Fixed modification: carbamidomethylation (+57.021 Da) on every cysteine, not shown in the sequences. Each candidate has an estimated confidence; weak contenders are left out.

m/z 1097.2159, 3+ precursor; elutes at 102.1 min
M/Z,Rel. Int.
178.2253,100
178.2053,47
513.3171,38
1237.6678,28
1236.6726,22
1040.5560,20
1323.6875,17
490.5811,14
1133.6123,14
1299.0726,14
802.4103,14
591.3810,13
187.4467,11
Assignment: MLK(+114.04)DAFSLLAYSDPWNSPVGNQLDPIQR [toss-up, 60%]
Assignments:
513.32  y4
802.41  b6-H2O
1040.56  y9
1133.61  b9
1236.67  y11
1237.67  y11 isotope
1323.69  y12

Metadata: This one is from Homo sapiens. Sample details: strain: HEK293T; material: cells; genotype: mysterin wild type overexpression; extract: K-ε-GG ubiquitin remnant peptide enrichment. The peptides come from proteins digested with trypsin. Which instrument and fragmentation? Orbitrap Fusion Lumos and HCD.